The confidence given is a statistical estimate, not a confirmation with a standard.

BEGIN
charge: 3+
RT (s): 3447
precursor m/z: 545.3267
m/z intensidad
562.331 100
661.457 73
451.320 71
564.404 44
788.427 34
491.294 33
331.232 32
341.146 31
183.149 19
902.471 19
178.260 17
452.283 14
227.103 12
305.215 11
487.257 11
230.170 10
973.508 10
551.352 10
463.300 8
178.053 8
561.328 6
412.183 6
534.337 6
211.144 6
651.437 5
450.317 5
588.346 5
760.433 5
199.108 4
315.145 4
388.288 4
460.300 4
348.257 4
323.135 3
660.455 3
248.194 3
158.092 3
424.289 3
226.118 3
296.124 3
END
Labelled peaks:
m/z 451.320: y1
m/z 564.404: y2
m/z 661.457: y3
m/z 331.232: y3++
m/z 491.294: b1
m/z 562.331: b2
m/z 788.427: b4
m/z 902.471: b5
m/z 973.508: b6
m/z 463.300: a1
m/z 534.337: a2
m/z 760.433: a4
m/z 183.149: internal-PL-CO
m/z 199.108: internal-PE-CO
m/z 211.144: internal-PL
m/z 227.103: internal-PE
m/z 323.135: internal-PEN-H2O
m/z 341.146: internal-PEN
m/z 412.183: internal-APEN
m/z 305.215: cleaved tag
Leading candidate: (+304.21)-WAPENAPLK(+304.21) - 99%
Modified residues: a TMTpro tag on the N-terminus and a TMTpro tag on K9
Chemical formula: C64[13C]14H122N14[15N]4O19
Precursor error: +6.0 ppm
Share of listed intensity explained: 81%
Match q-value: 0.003
Protein match: Cofilin-1 (Cfl1, P18760)
Location: 104-112
Organism: Mus musculus
Observed mass: 1632.958 Da
Peptide ends: one end was not made by the enzyme
Order not shown by the fragments: P3-E4

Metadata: Derived from Mus musculus. The digest was prepared with trypsin. Mass spectrometer Orbitrap Fusion Lumos, fragmentation HCD.